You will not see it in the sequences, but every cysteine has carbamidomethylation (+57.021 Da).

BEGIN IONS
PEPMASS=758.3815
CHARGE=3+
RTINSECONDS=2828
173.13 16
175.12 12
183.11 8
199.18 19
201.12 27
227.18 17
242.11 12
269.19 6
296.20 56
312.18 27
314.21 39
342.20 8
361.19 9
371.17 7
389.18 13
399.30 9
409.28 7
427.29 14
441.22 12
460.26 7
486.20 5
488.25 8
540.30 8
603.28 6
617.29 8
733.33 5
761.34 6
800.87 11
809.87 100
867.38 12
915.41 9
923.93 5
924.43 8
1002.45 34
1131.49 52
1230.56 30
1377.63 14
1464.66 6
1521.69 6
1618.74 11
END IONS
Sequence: ISLLLDPGSFVESD(-h2o)MFVEHR
Posterior probability: 85%
PTMs: dehydration on D14 | Monoisotopic mass: 2272.1198 Da | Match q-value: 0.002
Peak assignments: 809.87: y14++; 296.20: b3-H2O; 1131.49: y9; 314.21: b3; 1002.45: y8; 1230.56: y10; 201.12: b2; 312.18: y2; 199.18: LL-CO internal; 227.18: LL internal; 173.13: a2; 1377.63: y11; 427.29: b4; 389.18: PGSF internal; 242.11: PGS internal; 867.38: y15++; 441.22: y3; 175.12: y1; 1618.74: y14; 800.87: y14-H2O++; 399.30: a4; 915.41: y7; 617.29: PGSFVE internal; 488.25: PGSFV internal; 183.11: b2-H2O; 924.43: y16++ 13C; 342.20: LLD internal; 409.28: b4-H2O; 1464.66: y12; 1521.69: y13; 761.34: y13++; 923.93: y16++

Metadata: Sample origin: Homo sapiens. The sample: strain: HepG2; material: cells; genotype: overexpression of Flag/SBP-tagged PHF2; extract: streptavidin affinity pull-down; treatment: bait: Flag/SBP-PHF2. Proteins were proteolysed with trypsin. MS/MS on Q Exactive, fragmentation by HCD.